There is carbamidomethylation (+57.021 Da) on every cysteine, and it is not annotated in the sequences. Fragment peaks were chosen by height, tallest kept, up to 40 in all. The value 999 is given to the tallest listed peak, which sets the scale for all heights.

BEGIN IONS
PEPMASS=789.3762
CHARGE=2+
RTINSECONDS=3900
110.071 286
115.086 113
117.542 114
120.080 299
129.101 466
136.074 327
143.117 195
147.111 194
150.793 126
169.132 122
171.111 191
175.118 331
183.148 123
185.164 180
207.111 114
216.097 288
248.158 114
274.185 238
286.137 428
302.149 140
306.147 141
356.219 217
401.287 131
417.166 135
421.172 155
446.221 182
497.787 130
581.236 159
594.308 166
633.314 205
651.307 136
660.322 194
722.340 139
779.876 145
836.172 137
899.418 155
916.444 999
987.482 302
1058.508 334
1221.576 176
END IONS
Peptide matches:
1. VADAYAAPWGQCLR (near certain, 99%)
Modifications: only the fixed ones
Molecular formula: C70H104N20O20S
Calculated mass: 1576.7456 Da
Precursor mass error: -4.9 ppm
Bond coverage: 8 of 13
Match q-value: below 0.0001
Protein's organism: Nitrospira moscoviensis
Neutral mass: 1576.738 Da
Order not shown by the fragments: V1-A2, P8-W9, G10-L13
Peak identities: y1 = 175.118; y5 = 633.314; y7 = 916.444; y8 = 987.482; y9 = 1058.508; y10 = 1221.576; b2 = 171.111; b3 = 286.137; y7-NH3 = 899.418; a2 = 143.117; int. ADAY = 421.172; immonium Y = 136.074

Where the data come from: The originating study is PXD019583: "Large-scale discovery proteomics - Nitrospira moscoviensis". The sample was prepared from Nitrospira moscoviensis. The sample: run type: fraction series; strain: M-1; genome: NZ_CP011801.1; material: cells; medium: NOB mineral salts medium with nitrite; setting: membrane bioreactor, steady state; extract: soluble protein fraction, high pH reversed-phase fractionated; fraction: high pH fraction 6. enzyme=trypsin. What were the spectra measured on? Q Exactive.